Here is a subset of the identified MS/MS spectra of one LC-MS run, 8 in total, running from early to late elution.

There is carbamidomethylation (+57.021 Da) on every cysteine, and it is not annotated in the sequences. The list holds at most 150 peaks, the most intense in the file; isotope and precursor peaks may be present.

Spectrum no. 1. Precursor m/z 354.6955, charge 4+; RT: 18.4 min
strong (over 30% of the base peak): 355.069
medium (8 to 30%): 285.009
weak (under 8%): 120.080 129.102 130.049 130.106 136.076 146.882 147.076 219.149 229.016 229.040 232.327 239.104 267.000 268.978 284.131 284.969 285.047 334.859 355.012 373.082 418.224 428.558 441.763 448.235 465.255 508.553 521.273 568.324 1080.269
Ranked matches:
  KFVEDTKKGVHQ (90%)
Peak assignments:
immonium F	120.080
y1-NH3	130.049
y1	147.076
y5	568.324
y9 2+	521.273
y8-NH3 2+	448.235
y2	284.131

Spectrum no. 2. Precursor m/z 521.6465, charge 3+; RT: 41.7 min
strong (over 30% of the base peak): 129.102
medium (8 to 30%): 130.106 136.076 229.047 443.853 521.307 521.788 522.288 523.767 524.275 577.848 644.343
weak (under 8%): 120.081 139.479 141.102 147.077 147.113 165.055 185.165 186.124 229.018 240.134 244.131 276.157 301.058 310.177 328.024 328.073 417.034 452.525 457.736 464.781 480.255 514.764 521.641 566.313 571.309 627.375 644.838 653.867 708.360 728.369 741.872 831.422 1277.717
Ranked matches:
  KKISRLDAELVKY (90%)
Peak assignments:
b2 2+	129.102
immonium Y	136.076
b10 2+	577.848
y2	310.177
b11 2+	627.375
y11 2+	653.867
y2-NH3 2+	147.077

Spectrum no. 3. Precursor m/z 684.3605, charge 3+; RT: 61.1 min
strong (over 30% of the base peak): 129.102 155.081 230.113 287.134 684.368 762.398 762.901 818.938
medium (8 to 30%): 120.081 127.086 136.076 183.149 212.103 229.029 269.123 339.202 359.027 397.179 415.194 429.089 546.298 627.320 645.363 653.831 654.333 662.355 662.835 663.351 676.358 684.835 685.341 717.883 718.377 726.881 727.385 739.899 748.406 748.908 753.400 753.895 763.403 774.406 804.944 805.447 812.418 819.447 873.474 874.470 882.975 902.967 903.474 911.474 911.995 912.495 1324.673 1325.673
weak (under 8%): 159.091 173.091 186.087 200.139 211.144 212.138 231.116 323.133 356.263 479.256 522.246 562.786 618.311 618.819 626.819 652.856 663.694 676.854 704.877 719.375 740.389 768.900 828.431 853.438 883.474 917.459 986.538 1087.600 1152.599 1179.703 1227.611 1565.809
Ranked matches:
  KAPIQWEERNVTAIQGPGG (90%)
Peak assignments:
y3	230.113
b13 2+	762.398
y4	287.134
b13 2+ 13C	762.901
b14 2+	818.938
int(GP)	155.081
int(GP-CO)	127.086
b16 2+	911.474
b13 2+ 13C2	763.403
b12 2+	726.881
b13-H2O 2+	753.400
b15 2+	882.975
b12 2+ 13C	727.385
int(PI-CO)	183.149
b12-H2O 2+	717.883
b13-H2O 2+ 13C	753.895
b11 2+	676.358
y3-H2O	212.103
int(PIQ)	339.202
b16-NH3 2+ 13C	903.474
y4-H2O	269.123
b16-NH3 2+	902.967
y5	415.194
int(PI)	211.144
b15 2+ 13C	883.474
y3 13C	231.116
int(QG)	186.087
b11 2+ 13C	676.854
int(TA)	173.091
y17-H2O 2+	917.459
b10 2+	626.819
b10-NH3 2+	618.311
b2	200.139
immonium W	159.091
Likely co-fragmented peptide: KKVPQVSTPTLVEVSRNLG, 3+, precursor 684.73. Ions: b3 356.263, y5 546.298, y6 645.363, y7 774.406, y8 873.474, b11 1179.703

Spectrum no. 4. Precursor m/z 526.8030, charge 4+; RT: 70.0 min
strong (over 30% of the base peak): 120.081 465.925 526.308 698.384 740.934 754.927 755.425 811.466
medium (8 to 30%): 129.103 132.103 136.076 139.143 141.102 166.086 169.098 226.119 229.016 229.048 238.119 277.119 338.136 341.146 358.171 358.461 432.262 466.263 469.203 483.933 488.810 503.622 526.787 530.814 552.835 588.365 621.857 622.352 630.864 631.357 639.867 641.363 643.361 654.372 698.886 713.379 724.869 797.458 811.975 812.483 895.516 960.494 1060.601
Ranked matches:
  KRQSHLLLQSSIPDQQLL (90%)
Peak assignments:
b11-H2O 2+	630.864
b7 2+	432.262
b11-NH3 2+	631.357
b11 2+	639.867
y1	132.103
b9 2+	552.835
y6	713.379
b8 2+	488.810

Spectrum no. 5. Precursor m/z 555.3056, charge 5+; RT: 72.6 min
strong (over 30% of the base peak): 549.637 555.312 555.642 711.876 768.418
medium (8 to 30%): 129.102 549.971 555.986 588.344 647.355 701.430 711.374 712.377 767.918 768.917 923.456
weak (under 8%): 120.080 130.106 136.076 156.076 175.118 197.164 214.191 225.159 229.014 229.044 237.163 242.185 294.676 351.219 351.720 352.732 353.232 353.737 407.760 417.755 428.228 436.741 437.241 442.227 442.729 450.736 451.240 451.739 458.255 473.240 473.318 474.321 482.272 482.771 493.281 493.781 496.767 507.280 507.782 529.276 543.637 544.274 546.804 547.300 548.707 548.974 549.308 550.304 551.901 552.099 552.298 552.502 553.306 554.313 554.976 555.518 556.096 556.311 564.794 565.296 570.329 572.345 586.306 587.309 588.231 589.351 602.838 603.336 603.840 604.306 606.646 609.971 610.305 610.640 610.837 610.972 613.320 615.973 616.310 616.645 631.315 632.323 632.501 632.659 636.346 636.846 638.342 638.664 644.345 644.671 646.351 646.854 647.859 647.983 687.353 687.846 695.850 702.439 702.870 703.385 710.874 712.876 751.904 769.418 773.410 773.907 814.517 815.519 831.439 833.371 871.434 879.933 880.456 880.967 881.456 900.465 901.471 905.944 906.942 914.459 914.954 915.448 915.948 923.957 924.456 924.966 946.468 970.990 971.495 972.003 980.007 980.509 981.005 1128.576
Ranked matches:
  KERVCNLIDSGTKEGASILLDGRKI (90%)
Peak assignments:
y5	588.344
y6	701.430
b17 2+	923.456
b17 2+ 13C	923.957
y4	473.318
y6 13C	702.439
y5 13C	589.351
b17-NH3 2+	914.954
y7	814.517
b17-NH3 2+ 13C	915.448
b7 2+	450.736
b17 2+ 13C2	924.456
b17-H2O 2+	914.459
b9 2+	564.794
y6 2+	351.219
b17-NH3 2+ 13C2	915.948
b8 2+	507.280
b18 2+	980.007
y7 2+	407.760
b18 2+ 13C	980.509
b7-NH3 2+	442.227
b17 3+ 13C	616.310
y7 13C	815.519
b9 2+ 13C	565.296
b12 2+	687.353
b7 2+ 13C	451.240
parent-NH3 5+ 13C2	552.298
b18-H2O 2+ 13C2	972.003
y4 13C	474.321
b8 2+ 13C	507.782
parent-NH3 5+	551.901
parent-NH3 5+ 13C	552.099
parent-NH3 5+ 13C3	552.502
b18 2+ 13C2	981.005
b7	900.465
y16 3+	548.974
b18-H2O 2+ 13C	971.495
y6 2+ 13C	351.720
b17 3+	615.973
b7-NH3 2+ 13C	442.729
b16 2+	879.933
y5-H2O	570.329
b18-H2O 2+	970.990
y5 2+	294.676
b17 3+ 13C2	616.645
y4 2+	237.163
b7 13C	901.471
y2-H2O	242.185
b9	1128.576
b7 2+ 13C2	451.739
b14 3+	544.274
b16-NH3 2+	871.434

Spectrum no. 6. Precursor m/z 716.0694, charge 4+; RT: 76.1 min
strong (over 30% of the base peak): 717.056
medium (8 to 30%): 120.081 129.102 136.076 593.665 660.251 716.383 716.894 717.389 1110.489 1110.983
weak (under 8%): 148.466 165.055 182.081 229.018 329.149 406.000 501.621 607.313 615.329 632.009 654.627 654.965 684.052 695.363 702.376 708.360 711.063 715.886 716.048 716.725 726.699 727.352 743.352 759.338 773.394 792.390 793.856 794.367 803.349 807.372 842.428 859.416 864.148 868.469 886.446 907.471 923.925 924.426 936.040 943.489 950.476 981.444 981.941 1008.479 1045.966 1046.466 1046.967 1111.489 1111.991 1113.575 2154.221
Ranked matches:
  KIFRECDHSQTDSLEDEEIEAFY (90%)
Peak assignments:
immonium F	120.081
b18 2+	1110.489
b18 2+ 13C	1110.983
immonium Y	136.076
y1	182.081
b16 2+	981.444
b18 2+ 13C2	1111.489
b17 2+ 13C	1046.466
b16 2+ 13C	981.941
b15 2+	923.925
b16 3+	654.627
y2	329.149
b17 2+	1045.966
b17 2+ 13C2	1046.967
b16 3+ 13C	654.965
b18 2+ 13C3	1111.991
b14 2+	859.416
b12 2+	759.338
y22 4+	684.052
b15 2+ 13C	924.426
b13-H2O 2+	793.856

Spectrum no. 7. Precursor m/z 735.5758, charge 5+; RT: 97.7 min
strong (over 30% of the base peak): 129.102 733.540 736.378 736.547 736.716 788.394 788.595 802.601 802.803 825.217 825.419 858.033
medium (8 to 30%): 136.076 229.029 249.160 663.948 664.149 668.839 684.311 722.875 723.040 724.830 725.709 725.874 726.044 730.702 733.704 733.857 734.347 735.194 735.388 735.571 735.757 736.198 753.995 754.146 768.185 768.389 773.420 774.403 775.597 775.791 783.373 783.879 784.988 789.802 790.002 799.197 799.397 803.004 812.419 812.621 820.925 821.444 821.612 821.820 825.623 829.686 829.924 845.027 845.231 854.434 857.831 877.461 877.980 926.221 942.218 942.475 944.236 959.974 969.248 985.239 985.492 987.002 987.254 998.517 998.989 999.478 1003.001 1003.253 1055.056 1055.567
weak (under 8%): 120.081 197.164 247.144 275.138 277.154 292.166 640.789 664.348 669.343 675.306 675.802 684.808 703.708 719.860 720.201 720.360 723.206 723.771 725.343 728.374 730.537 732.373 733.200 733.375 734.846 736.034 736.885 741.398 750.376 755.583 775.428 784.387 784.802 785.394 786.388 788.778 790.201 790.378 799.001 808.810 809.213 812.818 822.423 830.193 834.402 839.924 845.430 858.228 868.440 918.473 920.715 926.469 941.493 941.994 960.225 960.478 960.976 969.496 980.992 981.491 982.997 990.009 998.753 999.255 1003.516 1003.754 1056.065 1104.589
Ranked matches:
  KRM(ox)PCAEDYLSVVLNQLCVLHEKTPVSDRVT (90%)
Peak assignments:
y14-NH3 2+	812.419
y17 2+	998.517
immonium Y	136.076
y14 2+	820.925
b13 2+ 13C	783.879
b13 2+	783.373
parent 5+	735.571
b12-H2O 2+	724.830
b11 2+	684.311
y18 2+ 13C	1055.567
y7	773.420
y18 2+	1055.056
y15 2+	877.461
b11 2+ 13C	684.808
b11-NH3 2+	675.802
b11-H2O 2+	675.306
b10 2+	640.789
b13 2+ 13C2	784.387
y18 2+ 13C2	1056.065
y16 2+	941.493
b14 2+	839.924
y19 2+	1104.589
y16 2+ 13C	941.994
y17-NH3 2+	990.009
y18 3+	703.708

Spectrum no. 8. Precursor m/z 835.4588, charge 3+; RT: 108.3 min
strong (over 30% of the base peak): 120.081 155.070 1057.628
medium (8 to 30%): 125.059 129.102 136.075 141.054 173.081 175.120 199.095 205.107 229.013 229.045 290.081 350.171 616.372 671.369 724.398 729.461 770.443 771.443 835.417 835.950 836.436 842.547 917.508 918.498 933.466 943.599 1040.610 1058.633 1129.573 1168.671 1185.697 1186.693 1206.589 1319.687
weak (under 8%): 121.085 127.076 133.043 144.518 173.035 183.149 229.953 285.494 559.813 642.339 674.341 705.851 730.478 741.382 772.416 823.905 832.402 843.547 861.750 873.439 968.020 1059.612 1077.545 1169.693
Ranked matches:
  KVDASVAVFCEIQNTLINTLIR (99%)
Peak assignments:
immonium F	120.081
y9	1057.628
b8	770.443
y10	1185.697
y6	729.461
y5	616.372
y7	842.547
b11	1206.589
b7	671.369
y10 13C	1186.693
b8 13C	771.443
y9 13C	1058.633
b9	917.508
y8	943.599
y9-NH3	1040.610
y10-NH3	1168.671
b12	1319.687
y1	175.120
y7 13C	843.547
b10	1077.545
immonium C(cam)	133.043
immonium F 13C	121.085

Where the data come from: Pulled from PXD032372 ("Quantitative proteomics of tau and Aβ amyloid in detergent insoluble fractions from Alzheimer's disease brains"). The biological source of the sample is Homo sapiens. Sarkosyl-insoluble pellets from frontal cortex of Alzheimer's disease brains were analysed by quantitative proteomics to measure amyloid-beta and tau peptides and their modifications. All runs are from AD brains; there is no control group. Experimental condition: material: frontal cortex; clinical group: Alzheimer's disease. Protease for the digest: Lys-N. Acquired on Orbitrap Eclipse with HCD.